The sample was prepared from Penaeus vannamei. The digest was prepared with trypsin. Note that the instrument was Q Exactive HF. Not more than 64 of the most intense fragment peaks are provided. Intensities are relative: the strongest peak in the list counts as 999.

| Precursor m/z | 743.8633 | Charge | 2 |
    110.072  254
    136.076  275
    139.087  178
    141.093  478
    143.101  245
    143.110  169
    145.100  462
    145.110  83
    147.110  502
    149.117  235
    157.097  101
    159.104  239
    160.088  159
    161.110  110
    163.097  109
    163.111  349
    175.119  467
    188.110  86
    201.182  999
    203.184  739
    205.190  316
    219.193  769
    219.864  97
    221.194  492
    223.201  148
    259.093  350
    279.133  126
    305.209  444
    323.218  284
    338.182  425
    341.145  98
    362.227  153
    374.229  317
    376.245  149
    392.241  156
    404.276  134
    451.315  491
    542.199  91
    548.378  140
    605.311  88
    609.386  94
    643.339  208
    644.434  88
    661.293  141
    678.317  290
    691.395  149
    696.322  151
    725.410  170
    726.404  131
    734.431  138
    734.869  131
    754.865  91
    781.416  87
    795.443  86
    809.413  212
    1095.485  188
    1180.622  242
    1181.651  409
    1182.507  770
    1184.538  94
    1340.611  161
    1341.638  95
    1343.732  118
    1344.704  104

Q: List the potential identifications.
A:
1) [iTRAQ8plex]-SGSC[Carbamidomethyl]IPNEYR, probability 99%

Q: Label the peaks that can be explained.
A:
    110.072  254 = ?
    136.076  275 = imm. Y
    139.087  178 = ?
    141.093  478 = ?
    143.101  245 = ?
    143.110  169 = ?
    145.100  462 = ?
    145.110  83 = ?
    147.110  502 = ?
    149.117  235 = ?
    157.097  101 = ?
    159.104  239 = ?
    160.088  159 = ?
    161.110  110 = ?
    163.097  109 = ?
    163.111  349 = ?
    175.119  467 = y1
    188.110  86 = ?
    201.182  999 = ?
    203.184  739 = ?
    205.190  316 = ?
    219.193  769 = ?
    219.864  97 = ?
    221.194  492 = ?
    223.201  148 = ?
    259.093  350 = ?
    279.133  126 = ?
    305.209  444 = ?
    323.218  284 = ?
    338.182  425 = y2
    341.145  98 = ?
    362.227  153 = ?
    374.229  317 = ?
    376.245  149 = ?
    392.241  156 = b1
    404.276  134 = ?
    451.315  491 = ?
    542.199  91 = ?
    548.378  140 = ?
    605.311  88 = ?
    609.386  94 = ?
    643.339  208 = ?
    644.434  88 = ?
    661.293  141 = y5-17
    678.317  290 = y5
    691.395  149 = ?
    696.322  151 = b4
    725.410  170 = ?
    726.404  131 = ?
    734.431  138 = ?
    734.869  131 = parent-18^2+
    754.865  91 = ?
    781.416  87 = a5
    795.443  86 = ?
    809.413  212 = b5
    1095.485  188 = y9
    1180.622  242 = ?
    1181.651  409 = ?
    1182.507  770 = ?
    1184.538  94 = ?
    1340.611  161 = ?
    1341.638  95 = ?
    1343.732  118 = ?
    1344.704  104 = ?

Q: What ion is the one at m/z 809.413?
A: Ion: b5. m/z: 809.413. Corresponds to the first 5 residues (SGSCI), charge 1+.